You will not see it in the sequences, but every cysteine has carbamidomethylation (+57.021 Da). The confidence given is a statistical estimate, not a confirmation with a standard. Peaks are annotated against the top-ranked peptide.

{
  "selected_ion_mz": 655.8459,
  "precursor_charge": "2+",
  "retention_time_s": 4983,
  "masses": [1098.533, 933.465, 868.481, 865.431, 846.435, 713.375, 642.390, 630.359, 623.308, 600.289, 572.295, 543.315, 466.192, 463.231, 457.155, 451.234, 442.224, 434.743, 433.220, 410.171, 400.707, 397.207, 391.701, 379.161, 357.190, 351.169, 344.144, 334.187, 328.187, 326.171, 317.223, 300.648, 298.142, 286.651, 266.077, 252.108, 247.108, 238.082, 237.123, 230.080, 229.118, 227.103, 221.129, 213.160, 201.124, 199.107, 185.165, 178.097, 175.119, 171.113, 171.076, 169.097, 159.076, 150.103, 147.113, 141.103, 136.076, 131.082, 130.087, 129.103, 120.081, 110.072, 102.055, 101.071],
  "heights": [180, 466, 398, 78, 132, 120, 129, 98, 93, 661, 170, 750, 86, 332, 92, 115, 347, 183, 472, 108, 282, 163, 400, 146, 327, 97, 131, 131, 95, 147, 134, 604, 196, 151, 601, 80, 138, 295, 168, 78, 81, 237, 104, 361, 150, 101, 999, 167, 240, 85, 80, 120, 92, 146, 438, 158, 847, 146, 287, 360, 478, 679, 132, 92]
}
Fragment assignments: 185.165 -> a2+ | 543.315 -> y5+ | 147.113 -> y1+ | 868.481 -> y8+ | 213.160 -> b2+ | 129.103 -> y1-H2O+ | 130.087 -> y1-NH3+ | 298.142 -> int(PEA) | 434.743 -> y8++ | 1098.533 -> y10+ | 397.207 -> int(VPEA) | 326.171 -> int(PEV) | 102.055 -> imm. E | 344.144 -> int(LDD) | 328.187 -> b3+ | 623.308 -> int(PEVPEA) | 457.155 -> int(DDPE) | 865.431 -> b8+
Peptide matches: {"VLDDPEVPEAVK": "firm, 99%"}
Mods: none
Formula: C58H95N13O21
Calculated mass: 1309.6765 Da
Intensity explained: 32%
Backbone bonds with an ion: 6 of 11
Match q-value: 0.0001
Protein match: Muscle M-line assembly protein unc-89 (unc-89, O01761)
Organism: Caenorhabditis elegans
Order not fixed by the main ion series: V1-L2, P5-V7, E9-V11

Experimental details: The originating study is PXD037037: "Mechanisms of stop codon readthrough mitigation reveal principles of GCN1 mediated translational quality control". Organisms in this study: Caenorhabditis elegans and Homo sapiens. Protease: trypsin. Spectra were acquired by HCD fragmentation; the instrument was Q Exactive HF.